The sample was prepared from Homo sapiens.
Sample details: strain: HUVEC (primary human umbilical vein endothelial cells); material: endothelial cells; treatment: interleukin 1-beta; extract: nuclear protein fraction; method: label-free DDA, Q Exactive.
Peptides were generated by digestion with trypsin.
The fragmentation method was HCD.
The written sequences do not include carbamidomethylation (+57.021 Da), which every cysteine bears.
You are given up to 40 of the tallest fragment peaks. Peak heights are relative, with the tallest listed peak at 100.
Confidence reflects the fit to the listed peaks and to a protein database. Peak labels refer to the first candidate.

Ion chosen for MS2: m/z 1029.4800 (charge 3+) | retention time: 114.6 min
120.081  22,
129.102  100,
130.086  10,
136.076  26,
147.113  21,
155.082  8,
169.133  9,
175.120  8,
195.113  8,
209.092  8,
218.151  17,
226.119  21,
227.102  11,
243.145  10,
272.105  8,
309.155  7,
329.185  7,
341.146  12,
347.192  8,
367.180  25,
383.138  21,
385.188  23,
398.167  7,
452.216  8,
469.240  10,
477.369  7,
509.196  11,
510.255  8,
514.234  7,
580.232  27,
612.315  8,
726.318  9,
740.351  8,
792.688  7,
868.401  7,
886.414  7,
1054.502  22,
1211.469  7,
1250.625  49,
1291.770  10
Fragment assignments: 147.113 is y1 | 218.151 is y2 | 347.192 is y3 | 510.255 is y4 | 740.351 is y6 | 868.401 is y7 | 1054.502 is y9 | 1250.625 is y11 | 129.102 is y1-H2O | 130.086 is y1-NH3 | 329.185 is y3-H2O | 272.105 is b2-NH3 | 385.188 is b3-NH3 | 514.234 is b4-NH3 | 155.082 is int GP | 209.092 is int PE-H2O | 227.102 is int PE | 120.081 is immonium F | 136.076 is immonium Y
Assignment: CKLEEMGFTDVGPEN[Deamidated]KPVSVQETYEAK
Reliability: 80%
Other contenders: CKLEEMGFTDVGPENKPVSVQETYEAK picked at isotope +1 [10%]
Source protein: Septin-10 (SEPTIN10, Q9P0V9)